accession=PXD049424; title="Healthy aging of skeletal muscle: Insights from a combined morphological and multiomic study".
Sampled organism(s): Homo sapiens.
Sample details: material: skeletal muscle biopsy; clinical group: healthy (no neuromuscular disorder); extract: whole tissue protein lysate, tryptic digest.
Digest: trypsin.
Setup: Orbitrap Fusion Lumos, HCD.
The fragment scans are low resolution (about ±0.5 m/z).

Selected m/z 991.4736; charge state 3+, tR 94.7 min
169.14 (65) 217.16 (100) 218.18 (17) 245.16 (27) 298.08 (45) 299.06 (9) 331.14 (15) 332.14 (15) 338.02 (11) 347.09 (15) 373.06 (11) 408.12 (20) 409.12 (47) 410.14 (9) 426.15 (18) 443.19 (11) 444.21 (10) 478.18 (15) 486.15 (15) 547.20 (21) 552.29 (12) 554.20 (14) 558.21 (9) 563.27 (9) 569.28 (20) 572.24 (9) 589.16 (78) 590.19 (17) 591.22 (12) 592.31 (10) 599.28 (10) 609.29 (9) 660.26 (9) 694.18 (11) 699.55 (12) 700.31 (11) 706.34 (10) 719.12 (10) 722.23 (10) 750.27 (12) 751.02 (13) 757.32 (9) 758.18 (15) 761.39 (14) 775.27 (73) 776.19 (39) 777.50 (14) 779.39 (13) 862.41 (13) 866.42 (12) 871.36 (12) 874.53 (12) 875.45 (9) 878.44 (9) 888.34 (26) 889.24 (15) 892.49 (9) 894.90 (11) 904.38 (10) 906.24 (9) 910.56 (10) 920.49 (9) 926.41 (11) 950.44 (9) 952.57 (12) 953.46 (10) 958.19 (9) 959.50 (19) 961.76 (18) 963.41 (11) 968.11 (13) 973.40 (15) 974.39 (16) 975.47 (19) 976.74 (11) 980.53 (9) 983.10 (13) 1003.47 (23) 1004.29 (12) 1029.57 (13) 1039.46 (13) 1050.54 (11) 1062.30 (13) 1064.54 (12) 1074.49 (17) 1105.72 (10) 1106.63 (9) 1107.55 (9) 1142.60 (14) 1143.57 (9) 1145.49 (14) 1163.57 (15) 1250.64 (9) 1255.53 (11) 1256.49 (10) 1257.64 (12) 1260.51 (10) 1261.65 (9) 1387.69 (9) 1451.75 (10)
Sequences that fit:
1. IMSENFLTSIHILNVDAADIGEYQC[Trioxidation]K	0.90
Elemental formula: C128H202N32O45S2
Bond coverage: 12 of 25
Protein's organism: Homo sapiens
Measured neutral mass: 2971.399 Da
Residues the ladder does not order: I1-M2, S3-F6, L7-S9, I10-V15, G21-E22, C25-K26
Interpreted peaks: y2 +C[Trioxidation]K at 298.08; y3 +Q at 426.15; y4 +Y at 589.16; y6 +GE at 775.27; y7 +I at 888.34; y8 +D at 1003.47; y9 +A at 1074.49; y10 +A at 1145.49; y11 +D at 1260.51; y17²⁺ at 975.47; b2 +IM at 245.16; b6 at 722.23; b17²⁺ at 950.44; y3-H2O at 408.12; y3-NH3 at 409.12; y7-NH3 at 871.36; b4-H2O at 443.19; b5-NH3 at 558.21; a2 at 217.16; a5 at 547.20; y3-NH3 13C at 410.14; y4 13C at 590.19; y6 13C at 776.19; y7 13C at 889.24; y8 13C at 1004.29; y11 13C at 1261.65